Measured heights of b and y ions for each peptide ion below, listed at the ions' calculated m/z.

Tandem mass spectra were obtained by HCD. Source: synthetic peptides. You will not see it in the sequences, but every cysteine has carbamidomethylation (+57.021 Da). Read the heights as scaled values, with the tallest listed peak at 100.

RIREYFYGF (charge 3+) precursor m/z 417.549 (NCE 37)
(166.086 : 100) = y1+
(278.172 : 41) = b4++
(359.703 : 34) = b5++
(433.238 : 29) = b6++
(223.108 : 16) = y2+
(514.769 : 10) = b7++
(213.650 : 8) = b3++
(865.468 : 8) = b6+
(270.192 : 7) = b2+
(718.399 : 7) = b5+
(543.280 : 7) = b8++
(426.294 : 2) = b3+

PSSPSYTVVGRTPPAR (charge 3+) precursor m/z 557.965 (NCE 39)
(700.886 : 100) = y13++
(787.918 : 89) = y15++
(175.119 : 80) = y1+
(185.092 : 49) = b2+
(744.402 : 47) = y14++
(652.359 : 32) = y12++
(608.844 : 26) = y11++
(440.262 : 24) = y4+
(527.312 : 17) = y10++
(541.309 : 15) = y5+
(272.124 : 10) = b3+
(476.788 : 7) = y9++

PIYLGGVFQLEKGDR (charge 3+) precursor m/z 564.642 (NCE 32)
(603.317 : 100) = y11++
(741.391 : 85) = y13++
(211.144 : 83) = b2+
(659.859 : 54) = y12++
(175.119 : 50) = y1+
(604.305 : 36) = y5+
(374.207 : 34) = b3+
(992.516 : 31) = y8+
(717.389 : 28) = y6+
(475.262 : 27) = y4+
(496.762 : 20) = y8++
(574.807 : 20) = y10++
(347.167 : 20) = y3+
(700.403 : 19) = b7+
(1205.627 : 19) = y11+
(845.448 : 16) = y7+
(797.933 : 14) = y14++
(546.296 : 12) = y9++
(601.334 : 8) = b6+
(1091.584 : 6) = y9+
(423.227 : 6) = y7++
(359.198 : 4) = y6++

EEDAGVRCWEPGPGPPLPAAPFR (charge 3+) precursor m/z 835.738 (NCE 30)
(483.282 : 100) = y9++
(1232.500 : 78) = b10+
(658.367 : 74) = y6+
(637.356 : 71) = y13++
(965.557 : 59) = y9+
(868.504 : 59) = y8+
(560.319 : 45) = y11++
(1386.574 : 21) = b12+
(1022.578 : 20) = y10+
(1273.705 : 20) = y13+
(1540.649 : 16) = b14+
(419.240 : 14) = y3+
(588.830 : 13) = y12++
(175.119 : 13) = y1+
(1103.458 : 13) = b9+
(561.314 : 11) = y5+
(952.983 : 10) = y17++
(1176.652 : 10) = y12+
(1119.631 : 10) = y11+
(329.687 : 10) = y6++
(770.828 : 8) = b14++
(1002.517 : 8) = y18++
(1124.060 : 7) = y21++
(1031.028 : 7) = y19++
(874.932 : 6) = y16++
(490.277 : 5) = y4+
(511.793 : 5) = y10++
(771.451 : 5) = y7+
(259.092 : 4) = b2+

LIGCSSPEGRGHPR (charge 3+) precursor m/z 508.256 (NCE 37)
(648.797 : 100) = y12++
(705.339 : 12) = y13++
(540.271 : 12) = y10++
(620.286 : 9) = y11++
(340.191 : 7) = y6++
(272.172 : 6) = y2+
(227.175 : 5) = b2+
(453.239 : 5) = y8++
(496.755 : 4) = y9++
(175.119 : 4) = y1+
(466.252 : 3) = y4+
(409.231 : 1) = y3+
(679.375 : 1) = y6+
(284.197 : 1) = b3+
(531.260 : 1) = b5+
(905.470 : 1) = y8+

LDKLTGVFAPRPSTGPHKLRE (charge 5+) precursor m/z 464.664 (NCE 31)
(531.627 : 100) = y14+++
(458.925 : 58) = y12+++
(482.604 : 44) = y13+++
(687.884 : 20) = y12++
(796.936 : 18) = y14++
(617.339 : 16) = y17+++
(583.657 : 14) = y16+++
(545.341 : 13) = y4+
(628.366 : 12) = b6+
(723.402 : 11) = y13++
(417.246 : 9) = y3+
(357.213 : 8) = b3+
(874.981 : 8) = y16++
(564.650 : 7) = y15+++
(390.230 : 7) = y6++
(655.034 : 5) = y18+++
(561.307 : 5) = y10++
(682.399 : 4) = y5+
(418.741 : 4) = y7++
(727.435 : 4) = b7+
(341.703 : 4) = y5++
(925.505 : 4) = y17++
(304.162 : 3) = y2+
(229.118 : 3) = b2+
(470.297 : 2) = b4+
(846.471 : 2) = y15++
(148.060 : 2) = y1+
(571.345 : 1) = b5+
(1121.606 : 1) = y10+
(273.174 : 1) = y4++
(469.264 : 1) = y8++
(639.357 : 1) = y11++
(314.687 : 1) = b6++
(779.452 : 1) = y6+
(286.176 : 1) = b5++
(512.780 : 1) = y9++
(426.574 : 1) = y11+++
(836.474 : 1) = y7+
(364.221 : 1) = b7++
(874.503 : 1) = b8+
(473.274 : 1) = b9++
(514.288 : 1) = b15+++
(228.138 : 1) = y5+++
(495.280 : 1) = b14+++
(374.540 : 1) = y10+++

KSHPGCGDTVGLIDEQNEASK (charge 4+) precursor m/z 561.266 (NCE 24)
(605.288 : 100) = b12++
(548.746 : 44) = b11++
(920.396 : 35) = y8+
(719.343 : 15) = b14++
(661.830 : 14) = b13++
(548.267 : 14) = y5+
(676.326 : 14) = y6+
(805.369 : 10) = y7+
(783.865 : 8) = b15++
(460.701 : 8) = y8++
(517.243 : 7) = y9++
(234.145 : 5) = y2+
(147.113 : 5) = y1+
(305.182 : 5) = y3+
(520.235 : 4) = b10++
(1033.480 : 3) = y9+
(434.225 : 3) = y4+
(338.667 : 3) = y6++
(470.701 : 3) = b9++
(847.894 : 2) = b16++
(403.188 : 2) = y7++
(705.320 : 2) = y20+++
(1096.484 : 2) = b11+
(646.627 : 1) = b18+++

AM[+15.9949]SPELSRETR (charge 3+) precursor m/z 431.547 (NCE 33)
(537.781 : 100) = y9++
(494.265 : 55) = y8++
(276.167 : 21) = y2+
(381.217 : 13) = y6++
(219.080 : 9) = b2+
(175.119 : 9) = y1+
(445.738 : 8) = y7++
(611.298 : 6) = y10++
(306.112 : 3) = b3+
(324.675 : 2) = y5++
(405.209 : 1) = y3+

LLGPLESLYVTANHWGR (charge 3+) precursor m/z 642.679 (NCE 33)
(841.406 : 100) = y7+
(1103.538 : 63) = y9+
(940.475 : 60) = y8+
(227.175 : 36) = b2+
(652.331 : 35) = y11++
(716.852 : 35) = y12++
(740.359 : 31) = y6+
(850.431 : 28) = y15++
(1303.654 : 26) = y11+
(669.322 : 25) = y5+
(418.220 : 22) = y3+
(773.394 : 21) = y13++
(552.273 : 19) = y9++
(555.279 : 17) = y4+
(1216.622 : 16) = y10+
(232.140 : 14) = y2+
(421.207 : 13) = y7++
(608.815 : 12) = y10++
(821.920 : 11) = y14++
(1432.697 : 9) = y12+
(284.197 : 8) = b3+
(470.741 : 8) = y8++
(175.119 : 6) = y1+
(906.973 : 5) = y16++
(278.143 : 4) = y4++
(381.250 : 3) = b4+
(370.683 : 3) = y6++
(335.164 : 1) = y5++

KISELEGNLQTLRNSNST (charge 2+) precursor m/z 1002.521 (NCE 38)
(1304.655 : 100) = y12+
(892.448 : 59) = y8+
(1020.507 : 57) = y9+
(1133.591 : 49) = y10+
(678.317 : 44) = y6+
(791.401 : 43) = y7+
(1433.698 : 42) = y13+
(242.186 : 38) = b2+
(329.218 : 26) = b3+
(1247.634 : 23) = y11+
(458.261 : 20) = b4+
(700.388 : 16) = b6+
(571.345 : 15) = b5+
(984.536 : 11) = b9+
(1546.782 : 8) = y14+
(871.452 : 7) = b8+

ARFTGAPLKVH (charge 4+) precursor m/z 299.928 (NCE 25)
(297.192 : 100) = y5++
(156.077 : 56) = y1+
(228.146 : 40) = b2+
(593.377 : 26) = y5+
(496.324 : 17) = y4+
(383.240 : 16) = y3+
(255.145 : 14) = y2+
(361.221 : 10) = y7++
(375.214 : 9) = b3+
(533.283 : 9) = b5+

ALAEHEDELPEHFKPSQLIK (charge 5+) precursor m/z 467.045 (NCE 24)
(662.375 : 100) = y11++
(441.919 : 42) = y11+++
(185.128 : 27) = b2+
(649.671 : 19) = y16+++
(716.364 : 17) = y18+++
(549.327 : 17) = y9++
(479.614 : 16) = y12+++
(685.424 : 10) = y6+
(147.113 : 8) = y1+
(613.848 : 7) = y10++
(366.554 : 6) = y9+++
(718.917 : 5) = y12++
(692.685 : 5) = y17+++
(343.216 : 4) = y6++
(480.797 : 3) = y8++
(560.970 : 2) = y14+++
(260.197 : 2) = y2+
(960.588 : 2) = y8+
(373.281 : 2) = y3+
(813.519 : 2) = y7+
(603.984 : 1) = y15+++
(895.379 : 1) = b8+
(783.438 : 1) = y13++
(522.628 : 1) = y13+++
(256.166 : 1) = b3+

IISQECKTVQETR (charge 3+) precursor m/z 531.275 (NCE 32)
(683.325 : 100) = y11++
(733.384 : 21) = y6+
(739.867 : 21) = y12++
(533.268 : 14) = y4+
(276.167 : 13) = y2+
(227.175 : 11) = b2+
(632.336 : 10) = y5+
(1021.510 : 10) = y8+
(1150.552 : 9) = y9+
(861.479 : 9) = y7+
(511.258 : 8) = y8++
(575.780 : 8) = y9++
(405.209 : 5) = y3+
(639.809 : 4) = y10++
(175.119 : 3) = y1+
(431.243 : 1) = y7++
(314.207 : 1) = b3+
(960.482 : 1) = b8+